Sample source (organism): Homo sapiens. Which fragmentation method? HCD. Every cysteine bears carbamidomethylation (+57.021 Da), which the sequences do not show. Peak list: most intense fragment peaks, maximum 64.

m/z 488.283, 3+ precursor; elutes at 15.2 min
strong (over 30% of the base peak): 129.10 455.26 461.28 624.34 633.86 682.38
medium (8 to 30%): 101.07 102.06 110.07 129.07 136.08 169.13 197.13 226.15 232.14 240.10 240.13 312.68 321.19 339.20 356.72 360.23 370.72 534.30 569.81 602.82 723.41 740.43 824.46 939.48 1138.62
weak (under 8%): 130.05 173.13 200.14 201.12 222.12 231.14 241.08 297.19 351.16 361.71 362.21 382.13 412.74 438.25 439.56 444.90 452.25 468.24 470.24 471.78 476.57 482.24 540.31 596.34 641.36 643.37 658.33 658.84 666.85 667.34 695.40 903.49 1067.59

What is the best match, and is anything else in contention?
1. VPKAKDTVYTKGR (prob. 0.99)

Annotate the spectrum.
136.08 imm. Y
169.13 a2
173.13 internal-TV-CO
197.13 b2
200.14 internal-KA
201.12 internal-TV
226.15 internal-PK
231.14 y4^2
232.14 y2
297.19 internal-PKA
312.68 y5^2
360.23 y3
361.71 b7-H2O^2
362.21 y6^2
370.72 b7^2
412.74 y7^2
455.26 y12^3
461.28 y4
470.24 y8^2
534.30 y9^2
540.31 internal-PKAKD
569.81 y10^2
624.34 y5
633.86 y11^2
641.36 internal-PKAKDT
682.38 y12^2
723.41 y6
740.43 b7
824.46 y7
939.48 y8
1067.59 y9
1138.62 y10